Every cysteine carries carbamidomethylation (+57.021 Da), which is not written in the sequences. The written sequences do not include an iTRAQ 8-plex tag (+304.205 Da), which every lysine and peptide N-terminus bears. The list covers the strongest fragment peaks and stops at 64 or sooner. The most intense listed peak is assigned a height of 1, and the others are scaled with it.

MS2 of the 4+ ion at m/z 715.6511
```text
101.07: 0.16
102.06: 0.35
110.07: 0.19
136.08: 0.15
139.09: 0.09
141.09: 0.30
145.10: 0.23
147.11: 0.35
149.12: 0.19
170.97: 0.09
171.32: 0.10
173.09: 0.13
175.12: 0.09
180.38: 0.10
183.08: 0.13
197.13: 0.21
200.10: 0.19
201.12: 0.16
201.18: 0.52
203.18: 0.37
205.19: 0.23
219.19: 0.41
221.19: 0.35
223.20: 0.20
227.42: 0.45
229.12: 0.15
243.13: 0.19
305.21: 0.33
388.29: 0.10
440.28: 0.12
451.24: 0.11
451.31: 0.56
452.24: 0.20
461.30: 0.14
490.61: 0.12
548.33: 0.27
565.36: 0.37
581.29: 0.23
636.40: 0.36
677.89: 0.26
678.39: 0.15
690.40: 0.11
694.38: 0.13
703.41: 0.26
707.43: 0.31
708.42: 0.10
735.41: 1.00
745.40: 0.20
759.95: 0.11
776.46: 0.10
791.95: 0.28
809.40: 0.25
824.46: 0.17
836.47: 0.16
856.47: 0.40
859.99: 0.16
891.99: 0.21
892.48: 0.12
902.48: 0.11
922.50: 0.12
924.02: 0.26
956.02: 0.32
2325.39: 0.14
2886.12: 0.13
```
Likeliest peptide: M(+15.99)EIDLKDLEAQIEAANK, 0.99
Mods: oxidation on M1; Formula: C103[13C]21H211N30[15N]3O40S; Theoretical neutral mass: 2858.5827 Da; Precursor mass error: -2.6 ppm; Intensity explained: 45%; Cleavages seen: 16 of 16; Measured neutral mass: 2858.575 Da
Explained peaks: 735.41 -> b7++, 451.31 -> y1+, 856.47 -> b9++, 565.36 -> y2+, 636.40 -> y3+, 102.06 -> E immonium, 305.21 -> tag ion, 956.02 -> b11++, 707.43 -> y4+, 791.95 -> b8++, 548.33 -> y2-NH3+, 677.89 -> b6++, 809.40 -> b4+, 581.29 -> b2+, 891.99 -> b10++, 745.40 -> b4-CH4SO+, 452.24 -> b1+, 101.07 -> Q immonium, 836.47 -> y5+, 694.38 -> b3+, 922.50 -> b5+, 690.40 -> y4-NH3+

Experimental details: The sample analysed here came from Capra hircus. Recorded for this sample: strain: Anhui white goat; material: ovary; itraq mix: prepubertal and pubertal ovaries. Proteolytic enzyme: trypsin. Acquisition instrument: Q Exactive HF.